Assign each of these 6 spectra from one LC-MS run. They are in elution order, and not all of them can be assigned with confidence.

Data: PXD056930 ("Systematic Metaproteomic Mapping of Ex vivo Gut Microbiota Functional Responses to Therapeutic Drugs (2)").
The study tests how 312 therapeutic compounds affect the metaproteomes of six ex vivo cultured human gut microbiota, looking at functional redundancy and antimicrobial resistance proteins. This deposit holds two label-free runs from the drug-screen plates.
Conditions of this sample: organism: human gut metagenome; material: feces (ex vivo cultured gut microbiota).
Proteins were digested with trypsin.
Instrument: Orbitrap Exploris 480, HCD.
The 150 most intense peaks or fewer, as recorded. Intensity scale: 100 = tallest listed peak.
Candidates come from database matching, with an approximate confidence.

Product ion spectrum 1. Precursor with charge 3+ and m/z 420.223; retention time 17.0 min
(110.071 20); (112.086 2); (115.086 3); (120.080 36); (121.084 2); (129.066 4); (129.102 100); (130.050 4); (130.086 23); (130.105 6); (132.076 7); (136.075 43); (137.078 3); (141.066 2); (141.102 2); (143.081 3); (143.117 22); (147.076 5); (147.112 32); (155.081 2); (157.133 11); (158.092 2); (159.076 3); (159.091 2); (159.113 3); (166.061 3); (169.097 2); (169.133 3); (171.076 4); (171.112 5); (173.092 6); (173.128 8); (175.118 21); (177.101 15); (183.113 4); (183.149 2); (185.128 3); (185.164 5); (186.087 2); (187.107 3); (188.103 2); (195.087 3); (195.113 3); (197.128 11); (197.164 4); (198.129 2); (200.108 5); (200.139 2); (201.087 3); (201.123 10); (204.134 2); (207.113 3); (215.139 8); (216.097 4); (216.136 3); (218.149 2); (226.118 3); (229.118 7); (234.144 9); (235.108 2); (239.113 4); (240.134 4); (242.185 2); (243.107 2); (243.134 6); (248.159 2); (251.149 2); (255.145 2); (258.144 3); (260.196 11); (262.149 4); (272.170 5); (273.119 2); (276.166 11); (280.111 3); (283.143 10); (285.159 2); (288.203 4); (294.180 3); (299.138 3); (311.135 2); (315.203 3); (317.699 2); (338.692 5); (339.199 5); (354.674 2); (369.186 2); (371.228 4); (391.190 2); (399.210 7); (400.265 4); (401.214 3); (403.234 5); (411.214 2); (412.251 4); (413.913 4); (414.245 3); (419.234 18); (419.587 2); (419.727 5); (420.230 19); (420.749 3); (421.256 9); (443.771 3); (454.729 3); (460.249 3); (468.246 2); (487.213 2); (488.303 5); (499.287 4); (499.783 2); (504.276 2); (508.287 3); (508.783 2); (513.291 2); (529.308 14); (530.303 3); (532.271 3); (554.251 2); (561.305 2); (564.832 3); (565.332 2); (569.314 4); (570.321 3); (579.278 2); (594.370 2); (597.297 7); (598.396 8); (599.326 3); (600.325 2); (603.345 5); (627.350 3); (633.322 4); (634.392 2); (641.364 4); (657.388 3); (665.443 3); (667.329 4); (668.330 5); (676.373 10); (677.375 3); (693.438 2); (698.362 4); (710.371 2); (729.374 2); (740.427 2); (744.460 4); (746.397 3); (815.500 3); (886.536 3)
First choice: GFKEVEGIHSR (25%)
Precursor neutral mass: 1257.647 Da
Fragment assignments: 110.071 = imm(H), 112.086 = imm(R-NH3), 120.080 = imm(F), 121.084 = imm(F) isotope, 158.092 = y(1)-NH3, 175.118 = y(1), 177.101 = a(2), 200.108 = y(3)++, 262.149 = y(2), 285.159 = y(5)++, 399.210 = y(3), 401.214 = y(10)+++, 454.729 = y(8)-H2O++, 561.305 = b(5), 569.314 = y(5), 570.321 = y(5) isotope, 698.362 = y(6)

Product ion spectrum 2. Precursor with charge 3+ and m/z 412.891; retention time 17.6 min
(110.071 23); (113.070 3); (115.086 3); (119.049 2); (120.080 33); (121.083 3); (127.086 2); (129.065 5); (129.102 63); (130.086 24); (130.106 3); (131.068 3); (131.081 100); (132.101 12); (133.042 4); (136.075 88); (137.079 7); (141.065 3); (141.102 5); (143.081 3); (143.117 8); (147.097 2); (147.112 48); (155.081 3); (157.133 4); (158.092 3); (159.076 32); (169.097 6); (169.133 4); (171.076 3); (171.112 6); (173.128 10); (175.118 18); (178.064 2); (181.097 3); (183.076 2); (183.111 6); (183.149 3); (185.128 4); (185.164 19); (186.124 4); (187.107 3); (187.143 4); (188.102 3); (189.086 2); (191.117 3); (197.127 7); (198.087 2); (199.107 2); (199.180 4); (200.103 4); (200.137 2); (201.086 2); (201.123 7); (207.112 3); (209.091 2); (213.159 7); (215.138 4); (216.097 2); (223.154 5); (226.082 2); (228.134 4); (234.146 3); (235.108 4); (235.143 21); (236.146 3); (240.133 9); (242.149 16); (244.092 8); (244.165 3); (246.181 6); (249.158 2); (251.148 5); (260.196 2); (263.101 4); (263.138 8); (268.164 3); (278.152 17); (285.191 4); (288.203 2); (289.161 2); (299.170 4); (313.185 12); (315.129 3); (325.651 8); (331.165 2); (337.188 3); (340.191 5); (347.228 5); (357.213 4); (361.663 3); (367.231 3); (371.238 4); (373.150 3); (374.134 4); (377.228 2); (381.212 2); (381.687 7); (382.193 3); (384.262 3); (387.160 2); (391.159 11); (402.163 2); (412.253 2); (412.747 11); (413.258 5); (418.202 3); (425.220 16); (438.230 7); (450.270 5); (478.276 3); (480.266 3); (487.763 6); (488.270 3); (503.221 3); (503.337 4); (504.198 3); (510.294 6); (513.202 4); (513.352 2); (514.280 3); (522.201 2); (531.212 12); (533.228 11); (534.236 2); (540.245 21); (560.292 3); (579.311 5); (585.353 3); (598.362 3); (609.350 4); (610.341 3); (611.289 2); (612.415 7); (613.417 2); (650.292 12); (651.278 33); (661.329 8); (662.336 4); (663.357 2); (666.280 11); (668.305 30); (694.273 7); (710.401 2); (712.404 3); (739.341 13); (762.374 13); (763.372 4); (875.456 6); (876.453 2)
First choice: VYVLTKDEGGR (95%)
Calculated monoisotopic mass: 1235.6510 Da; Precursor neutral mass: 1235.651 Da; Termini: one end was not made by the enzyme
Fragment assignments: 136.075 = imm(Y), 137.079 = imm(Y) isotope, 158.092 = y(1)-NH3, 175.118 = y(1), 235.143 = a(2), 236.146 = a(2) isotope, 263.138 = b(2), 289.161 = y(3), 331.165 = y(6)++, 381.687 = y(7)++, 418.202 = y(4), 438.230 = y(8)++, 487.763 = y(9)++, 533.228 = y(5), 534.236 = y(5) isotope, 560.292 = y(10)-H2O++, 661.329 = y(6), 662.336 = y(6) isotope, 762.374 = y(7), 763.372 = y(7) isotope, 875.456 = y(8), 876.453 = y(8) isotope

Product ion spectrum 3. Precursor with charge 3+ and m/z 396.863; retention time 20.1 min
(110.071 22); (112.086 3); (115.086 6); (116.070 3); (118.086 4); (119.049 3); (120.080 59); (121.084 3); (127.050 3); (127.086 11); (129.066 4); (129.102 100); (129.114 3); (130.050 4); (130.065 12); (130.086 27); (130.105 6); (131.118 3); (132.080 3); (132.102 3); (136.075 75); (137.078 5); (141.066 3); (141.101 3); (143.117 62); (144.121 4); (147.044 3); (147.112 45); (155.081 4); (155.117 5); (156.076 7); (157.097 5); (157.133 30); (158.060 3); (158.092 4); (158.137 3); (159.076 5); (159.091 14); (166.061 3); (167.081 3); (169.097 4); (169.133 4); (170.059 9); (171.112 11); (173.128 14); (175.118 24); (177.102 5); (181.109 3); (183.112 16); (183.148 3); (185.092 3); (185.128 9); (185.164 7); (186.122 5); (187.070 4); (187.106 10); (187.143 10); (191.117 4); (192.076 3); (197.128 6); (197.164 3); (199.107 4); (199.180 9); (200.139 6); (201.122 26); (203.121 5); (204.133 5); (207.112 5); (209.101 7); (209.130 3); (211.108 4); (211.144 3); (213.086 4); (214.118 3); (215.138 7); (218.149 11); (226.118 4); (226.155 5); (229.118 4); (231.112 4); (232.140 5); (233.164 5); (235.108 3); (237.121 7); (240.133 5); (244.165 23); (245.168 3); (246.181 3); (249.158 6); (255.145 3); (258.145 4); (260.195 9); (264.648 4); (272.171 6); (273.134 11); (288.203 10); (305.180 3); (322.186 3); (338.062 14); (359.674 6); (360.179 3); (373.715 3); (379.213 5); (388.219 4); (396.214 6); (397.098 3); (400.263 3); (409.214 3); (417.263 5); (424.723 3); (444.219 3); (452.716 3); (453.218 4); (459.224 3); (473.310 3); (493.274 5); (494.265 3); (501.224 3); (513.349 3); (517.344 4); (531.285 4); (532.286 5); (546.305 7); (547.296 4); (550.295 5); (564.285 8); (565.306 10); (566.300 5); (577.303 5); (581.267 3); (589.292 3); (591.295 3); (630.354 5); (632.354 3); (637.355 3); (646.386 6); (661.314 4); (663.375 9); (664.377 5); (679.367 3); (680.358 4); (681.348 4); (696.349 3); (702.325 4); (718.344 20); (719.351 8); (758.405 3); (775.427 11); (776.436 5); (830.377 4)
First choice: GINWGDEGKGR (75%)
Precursor neutral mass: 1187.567 Da
Fragment assignments: 112.086 = imm(R-NH3), 129.114 = imm(R), 143.117 = a(2), 144.121 = a(2) isotope, 158.092 = y(1)-NH3, 159.091 = imm(W), 171.112 = b(2), 175.118 = y(1), 209.130 = y(4)++, 232.140 = y(2), 264.648 = y(5)-H2O++, 359.674 = y(7)++, 417.263 = y(4), 452.716 = y(8)++, 453.218 = b(4)-H2O, 501.224 = y(9)-NH3++, 546.305 = y(5), 661.314 = y(6), 718.344 = y(7), 719.351 = y(7) isotope

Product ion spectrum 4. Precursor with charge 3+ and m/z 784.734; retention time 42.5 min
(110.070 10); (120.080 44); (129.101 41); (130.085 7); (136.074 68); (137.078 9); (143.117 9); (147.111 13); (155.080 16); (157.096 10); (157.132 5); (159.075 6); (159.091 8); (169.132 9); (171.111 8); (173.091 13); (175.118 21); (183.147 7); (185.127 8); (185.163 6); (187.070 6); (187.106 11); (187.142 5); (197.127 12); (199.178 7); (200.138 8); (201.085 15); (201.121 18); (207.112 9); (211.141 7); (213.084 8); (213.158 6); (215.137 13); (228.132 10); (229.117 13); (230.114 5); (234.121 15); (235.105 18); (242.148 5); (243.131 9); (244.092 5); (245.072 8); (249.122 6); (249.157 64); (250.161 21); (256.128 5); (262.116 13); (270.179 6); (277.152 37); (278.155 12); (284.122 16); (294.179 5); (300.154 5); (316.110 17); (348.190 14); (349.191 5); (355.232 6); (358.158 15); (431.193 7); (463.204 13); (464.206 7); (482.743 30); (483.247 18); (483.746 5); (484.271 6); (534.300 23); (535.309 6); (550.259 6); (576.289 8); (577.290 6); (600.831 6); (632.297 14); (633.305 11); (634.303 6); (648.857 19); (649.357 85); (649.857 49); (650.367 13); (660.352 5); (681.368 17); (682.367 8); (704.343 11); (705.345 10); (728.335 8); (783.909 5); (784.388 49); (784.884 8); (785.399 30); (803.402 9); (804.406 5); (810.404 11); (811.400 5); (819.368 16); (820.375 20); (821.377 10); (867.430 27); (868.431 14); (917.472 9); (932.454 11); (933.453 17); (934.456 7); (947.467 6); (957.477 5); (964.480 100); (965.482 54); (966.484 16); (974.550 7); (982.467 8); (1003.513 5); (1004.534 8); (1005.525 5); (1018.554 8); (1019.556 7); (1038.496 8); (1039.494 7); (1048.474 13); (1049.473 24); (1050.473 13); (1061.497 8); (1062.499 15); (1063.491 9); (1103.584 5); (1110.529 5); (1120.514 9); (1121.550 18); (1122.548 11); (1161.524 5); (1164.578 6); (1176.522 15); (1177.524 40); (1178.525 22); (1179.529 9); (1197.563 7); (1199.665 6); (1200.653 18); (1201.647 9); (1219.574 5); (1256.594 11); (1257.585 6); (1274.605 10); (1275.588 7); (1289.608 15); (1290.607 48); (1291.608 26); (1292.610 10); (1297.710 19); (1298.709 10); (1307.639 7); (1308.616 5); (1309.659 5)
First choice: AEDIEGLKTTESLPGEFPYVR picked at isotope +1 (99%)
Calculated monoisotopic mass: 2350.1693 Da; Precursor neutral mass: 2351.180 Da (M+1 peak)
Fragment assignments: 120.080 = imm(F), 136.074 = imm(Y), 137.078 = imm(Y) isotope, 173.091 = a(2), 175.118 = y(1), 201.085 = b(2), 284.122 = int PGE, 300.154 = int IEG, 316.110 = b(3), 358.158 = int EDI, 482.743 = y(8)++, 483.247 = y(8)++ isotope, 483.746 = y(8)++ 2nd isotope, 534.300 = y(4), 681.368 = y(5), 682.367 = y(5) isotope, 728.335 = b(7), 784.388 = precursor+++, 803.402 = y(14)-H2O++, 810.404 = y(6), 867.430 = y(7), 868.431 = y(7) isotope, 947.467 = y(8)-NH3, 957.477 = b(9), 964.480 = y(8), 965.482 = y(8) isotope, 966.484 = y(8) 2nd isotope, 1164.578 = y(10), 1256.594 = b(12)-H2O, 1274.605 = b(12)

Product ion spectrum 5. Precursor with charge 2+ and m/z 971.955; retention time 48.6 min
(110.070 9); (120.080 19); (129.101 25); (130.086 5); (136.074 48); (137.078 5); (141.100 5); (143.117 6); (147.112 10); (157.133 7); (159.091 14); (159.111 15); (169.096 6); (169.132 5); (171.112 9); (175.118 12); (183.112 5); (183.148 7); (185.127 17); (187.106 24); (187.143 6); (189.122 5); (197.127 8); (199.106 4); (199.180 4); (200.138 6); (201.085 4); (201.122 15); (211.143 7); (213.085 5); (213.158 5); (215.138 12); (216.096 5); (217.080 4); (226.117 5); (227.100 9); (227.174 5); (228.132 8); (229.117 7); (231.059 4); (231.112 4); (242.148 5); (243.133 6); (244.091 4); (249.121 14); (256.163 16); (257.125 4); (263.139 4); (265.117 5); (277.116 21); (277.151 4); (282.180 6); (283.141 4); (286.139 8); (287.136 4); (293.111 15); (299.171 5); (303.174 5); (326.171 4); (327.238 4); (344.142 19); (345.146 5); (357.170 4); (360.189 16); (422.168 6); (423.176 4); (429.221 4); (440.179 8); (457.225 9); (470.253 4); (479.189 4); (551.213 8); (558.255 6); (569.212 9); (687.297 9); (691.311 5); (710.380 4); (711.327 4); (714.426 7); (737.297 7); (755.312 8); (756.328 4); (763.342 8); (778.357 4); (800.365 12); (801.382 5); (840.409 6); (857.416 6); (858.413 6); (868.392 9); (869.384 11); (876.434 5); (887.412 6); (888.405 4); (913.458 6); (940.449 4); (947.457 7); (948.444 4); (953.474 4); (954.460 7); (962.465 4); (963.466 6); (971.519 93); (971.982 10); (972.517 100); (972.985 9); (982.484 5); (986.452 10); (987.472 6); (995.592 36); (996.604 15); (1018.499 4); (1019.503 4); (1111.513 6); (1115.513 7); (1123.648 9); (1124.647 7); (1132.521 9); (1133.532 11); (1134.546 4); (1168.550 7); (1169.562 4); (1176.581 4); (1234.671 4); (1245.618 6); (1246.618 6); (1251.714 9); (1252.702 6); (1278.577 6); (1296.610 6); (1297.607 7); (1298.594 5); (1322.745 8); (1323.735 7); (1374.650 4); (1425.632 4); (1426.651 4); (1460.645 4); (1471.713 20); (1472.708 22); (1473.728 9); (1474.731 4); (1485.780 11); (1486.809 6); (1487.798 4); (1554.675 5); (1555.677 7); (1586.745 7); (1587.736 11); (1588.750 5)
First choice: EFYEWLKDGQEEISVA (90%)
Calculated monoisotopic mass: 1941.8996 Da; Precursor neutral mass: 1941.895 Da; Termini: one end was not made by the enzyme
Fragment assignments: 120.080 = imm(F), 136.074 = imm(Y), 137.078 = imm(Y) isotope, 159.091 = imm(W), 171.112 = y(2)-H2O, 189.122 = y(2), 249.121 = a(2), 277.116 = b(2), 422.168 = b(3)-H2O, 440.179 = b(3), 551.213 = b(4)-H2O, 737.297 = b(5)-H2O, 755.312 = b(5), 868.392 = b(6), 869.384 = b(14)-NH3++, 1111.513 = b(8), 1168.550 = b(9), 1169.562 = b(9) isotope, 1278.577 = b(10)-H2O, 1296.610 = b(10), 1297.607 = b(10) isotope, 1425.632 = b(11), 1554.675 = b(12), 1555.677 = b(12) isotope

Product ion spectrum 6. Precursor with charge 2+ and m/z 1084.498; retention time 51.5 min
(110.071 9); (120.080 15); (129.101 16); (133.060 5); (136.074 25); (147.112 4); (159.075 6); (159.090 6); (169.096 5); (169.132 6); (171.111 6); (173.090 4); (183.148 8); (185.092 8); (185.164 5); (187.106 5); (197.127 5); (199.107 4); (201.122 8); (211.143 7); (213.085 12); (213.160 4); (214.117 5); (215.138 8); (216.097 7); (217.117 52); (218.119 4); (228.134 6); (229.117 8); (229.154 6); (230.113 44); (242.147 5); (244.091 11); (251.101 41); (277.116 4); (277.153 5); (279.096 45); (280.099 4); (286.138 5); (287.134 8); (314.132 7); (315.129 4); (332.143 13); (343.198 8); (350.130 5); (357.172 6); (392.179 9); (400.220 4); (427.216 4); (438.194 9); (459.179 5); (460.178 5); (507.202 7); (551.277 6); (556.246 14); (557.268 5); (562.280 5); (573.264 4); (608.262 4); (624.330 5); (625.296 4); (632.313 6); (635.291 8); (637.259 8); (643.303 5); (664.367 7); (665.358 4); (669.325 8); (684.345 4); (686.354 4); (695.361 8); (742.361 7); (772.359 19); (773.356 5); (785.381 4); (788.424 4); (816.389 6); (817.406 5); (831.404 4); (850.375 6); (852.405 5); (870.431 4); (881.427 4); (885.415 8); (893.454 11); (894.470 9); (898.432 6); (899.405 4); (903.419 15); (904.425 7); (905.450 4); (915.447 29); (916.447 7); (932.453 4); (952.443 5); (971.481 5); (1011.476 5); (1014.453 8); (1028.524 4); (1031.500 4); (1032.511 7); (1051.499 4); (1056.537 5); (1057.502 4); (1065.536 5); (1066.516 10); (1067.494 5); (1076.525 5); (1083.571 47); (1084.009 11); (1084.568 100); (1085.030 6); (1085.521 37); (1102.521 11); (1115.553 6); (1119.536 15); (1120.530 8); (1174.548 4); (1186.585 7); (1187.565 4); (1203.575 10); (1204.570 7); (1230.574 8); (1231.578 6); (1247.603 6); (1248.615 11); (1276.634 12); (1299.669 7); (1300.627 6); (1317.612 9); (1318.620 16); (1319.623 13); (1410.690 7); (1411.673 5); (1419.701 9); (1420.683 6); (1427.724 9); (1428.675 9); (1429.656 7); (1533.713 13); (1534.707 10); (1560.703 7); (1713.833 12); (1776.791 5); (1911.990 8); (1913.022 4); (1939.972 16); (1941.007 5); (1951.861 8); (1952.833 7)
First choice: DYIDQNTAQSFLHFGVDPT (99%)
Calculated monoisotopic mass: 2166.9858 Da; Precursor neutral mass: 2166.981 Da; Termini: one end was not made by the enzyme
Fragment assignments: 110.071 = imm(H), 120.080 = imm(F), 136.074 = imm(Y), 199.107 = y(2)-H2O, 217.117 = y(2), 218.119 = y(2) isotope, 251.101 = a(2), 279.096 = b(2), 280.099 = b(2) isotope, 287.134 = int NTA, 314.132 = y(3)-H2O, 332.143 = y(3), 357.172 = int IDQ, 392.179 = b(3), 459.179 = int DQNT, 507.202 = b(4), 551.277 = y(10)-H2O++, 635.291 = y(6), 772.359 = y(7), 773.356 = y(7) isotope, 831.404 = y(15)++, 1032.511 = y(9), 1119.536 = y(10), 1120.530 = y(10) isotope, 1230.574 = y(11)-NH3, 1231.578 = y(11)-NH3 isotope, 1247.603 = y(11), 1300.627 = y(12)-H2O, 1318.620 = y(12), 1319.623 = y(12) isotope, 1419.701 = y(13), 1533.713 = b(13), 1534.707 = b(13) isotope, 1776.791 = y(16), 1951.861 = b(17)